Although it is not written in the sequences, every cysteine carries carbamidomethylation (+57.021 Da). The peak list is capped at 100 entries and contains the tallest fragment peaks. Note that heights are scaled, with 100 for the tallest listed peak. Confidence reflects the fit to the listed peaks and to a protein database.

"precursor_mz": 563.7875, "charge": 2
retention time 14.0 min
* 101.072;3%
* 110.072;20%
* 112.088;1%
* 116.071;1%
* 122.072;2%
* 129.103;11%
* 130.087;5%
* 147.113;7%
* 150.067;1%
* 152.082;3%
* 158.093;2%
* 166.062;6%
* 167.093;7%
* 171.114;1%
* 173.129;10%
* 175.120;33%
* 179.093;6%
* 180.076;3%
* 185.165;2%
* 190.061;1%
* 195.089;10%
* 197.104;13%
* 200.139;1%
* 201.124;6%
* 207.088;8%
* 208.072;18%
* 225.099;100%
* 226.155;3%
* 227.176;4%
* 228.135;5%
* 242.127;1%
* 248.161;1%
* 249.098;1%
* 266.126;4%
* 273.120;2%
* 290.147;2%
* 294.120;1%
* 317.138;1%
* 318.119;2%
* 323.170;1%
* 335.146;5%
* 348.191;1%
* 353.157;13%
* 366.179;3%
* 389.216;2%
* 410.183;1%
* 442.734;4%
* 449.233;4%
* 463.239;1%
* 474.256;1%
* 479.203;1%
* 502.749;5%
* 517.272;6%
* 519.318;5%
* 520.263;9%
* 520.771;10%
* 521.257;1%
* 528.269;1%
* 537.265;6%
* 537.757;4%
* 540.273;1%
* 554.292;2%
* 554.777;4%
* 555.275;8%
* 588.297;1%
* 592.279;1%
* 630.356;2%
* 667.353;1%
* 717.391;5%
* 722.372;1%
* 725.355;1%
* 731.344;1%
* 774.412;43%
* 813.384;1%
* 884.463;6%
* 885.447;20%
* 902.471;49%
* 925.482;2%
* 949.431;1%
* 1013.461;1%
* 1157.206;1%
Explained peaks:
ion	m/z
y1	175.120
y2	290.147
y3	389.216
y4	517.272
y5	630.356
y6	717.391
y7	774.412
y8	902.471
y9++	520.263
b2	225.099
b3	353.157
b4	410.183
y1-NH3	158.093
y2-NH3	273.120
y8-H2O	884.463
y8-NH3	885.447
y8-H2O++	442.734
b2-H2O	207.088
b3-H2O	335.146
b5-H2O	479.203
b6-H2O	592.279
a2	197.104
p-H2O++	554.777
p-NH3++	555.275
SI-CO internal	173.129
QV-CO internal	200.139
SI internal	201.124
QV internal	228.135
HQ internal	266.126
Q immonium	101.072
H immonium	110.072
R-NH3 immonium	112.088
Possible sequences:
1. SHQGSIQVDR - 0.99
Molecular formula: C45H75N17O17 | Theoretical neutral mass: 1125.5527 Da | Mass error: +6.9 ppm | Matched intensity: 71% | Bonds covered: 9 of 9 | Stretches of unproven order: none

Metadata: Sample origin: Homo sapiens. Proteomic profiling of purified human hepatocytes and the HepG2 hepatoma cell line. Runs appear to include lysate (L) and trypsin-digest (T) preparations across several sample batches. Experimental condition: method: Q Exactive, LC-MS/MS. The technique used to fragment the peptides was HCD.